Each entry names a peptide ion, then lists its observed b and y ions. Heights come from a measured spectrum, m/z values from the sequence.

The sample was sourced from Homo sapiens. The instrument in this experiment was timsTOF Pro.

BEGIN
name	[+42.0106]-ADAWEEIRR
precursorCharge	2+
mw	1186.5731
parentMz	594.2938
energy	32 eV
1) picco 229.082 int. 51 = b2
2) picco 300.119 int. 100 = b3
3) picco 444.304 int. 85 = y3
4) picco 486.198 int. 75 = b4
5) picco 573.347 int. 60 = y4
6) picco 615.241 int. 36 = b5
7) picco 702.389 int. 81 = y5
8) picco 888.469 int. 62 = y6
9) picco 959.506 int. 52 = y7
10) picco 1013.469 int. 55 = b8
END

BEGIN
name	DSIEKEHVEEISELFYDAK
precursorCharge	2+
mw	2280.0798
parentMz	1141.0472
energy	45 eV
1) picco 333.177 int. 91 = y3
2) picco 445.193 int. 70 = b4
3) picco 496.240 int. 100 = y4
4) picco 573.288 int. 37 = b5
5) picco 643.309 int. 61 = y5
6) picco 702.330 int. 44 = b6
7) picco 756.393 int. 33 = y6
8) picco 839.389 int. 14 = b7
9) picco 938.458 int. 14 = b8
10) picco 1067.500 int. 63 = b9
11) picco 1085.551 int. 34 = y9
12) picco 1309.627 int. 64 = b11
END

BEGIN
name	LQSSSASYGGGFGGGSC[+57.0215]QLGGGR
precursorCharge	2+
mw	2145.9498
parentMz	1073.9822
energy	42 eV
1) picco 242.150 int. 59 = b2
2) picco 289.162 int. 86 = y3
3) picco 346.183 int. 80 = y4
4) picco 416.214 int. 44 = b4
5) picco 459.267 int. 100 = y5
6) picco 503.246 int. 26 = b5
7) picco 574.283 int. 67 = b6
8) picco 587.326 int. 46 = y6
9) picco 661.315 int. 12 = b7
10) picco 747.357 int. 55 = y7
11) picco 824.378 int. 28 = b8
12) picco 834.389 int. 28 = y8
13) picco 881.400 int. 31 = b9
14) picco 891.410 int. 60 = y9
15) picco 938.421 int. 46 = b10
16) picco 948.432 int. 51 = y10
17) picco 995.443 int. 29 = b11
18) picco 1005.453 int. 15 = y11
19) picco 1266.564 int. 32 = y14
20) picco 1323.586 int. 25 = y15
21) picco 1400.608 int. 28 = b16
22) picco 1486.649 int. 42 = y16
END

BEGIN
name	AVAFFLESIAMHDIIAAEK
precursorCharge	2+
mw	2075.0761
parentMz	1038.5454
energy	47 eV
1) picco 242.150 int. 76 = b3
2) picco 276.155 int. 17 = y2
3) picco 347.193 int. 100 = y3
4) picco 389.218 int. 100 = b4
5) picco 418.230 int. 67 = y4
6) picco 531.314 int. 59 = y5
7) picco 536.287 int. 72 = b5
8) picco 644.398 int. 59 = y6
9) picco 649.371 int. 19 = b6
10) picco 759.425 int. 31 = y7
11) picco 778.413 int. 60 = b7
12) picco 865.445 int. 9 = b8
13) picco 896.484 int. 89 = y8
14) picco 978.529 int. 73 = b9
15) picco 1027.524 int. 43 = y9
16) picco 1049.567 int. 9 = b10
17) picco 1098.561 int. 20 = y10
18) picco 1180.607 int. 8 = b11
19) picco 1211.645 int. 36 = y11
20) picco 1298.677 int. 9 = y12
21) picco 1427.720 int. 33 = y13
END

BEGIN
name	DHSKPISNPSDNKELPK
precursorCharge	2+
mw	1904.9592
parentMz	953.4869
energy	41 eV
1) picco 340.125 int. 89 = b3
2) picco 357.250 int. 100 = y3
3) picco 468.220 int. 75 = b4
4) picco 486.292 int. 91 = y4
5) picco 565.273 int. 82 = b5
6) picco 614.387 int. 100 = y5
7) picco 678.357 int. 52 = b6
8) picco 728.430 int. 68 = y6
9) picco 879.432 int. 75 = b8
10) picco 1027.542 int. 79 = y9
11) picco 1178.544 int. 38 = b11
12) picco 1228.617 int. 88 = y11
END

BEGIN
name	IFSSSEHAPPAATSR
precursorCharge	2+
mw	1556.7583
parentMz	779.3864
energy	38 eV
1) picco 651.298 int. 36 = b6
2) picco 699.378 int. 100 = y7
3) picco 770.416 int. 34 = y8
4) picco 788.357 int. 14 = b7
5) picco 859.394 int. 13 = b8
6) picco 907.474 int. 64 = y9
7) picco 956.447 int. 76 = b9
END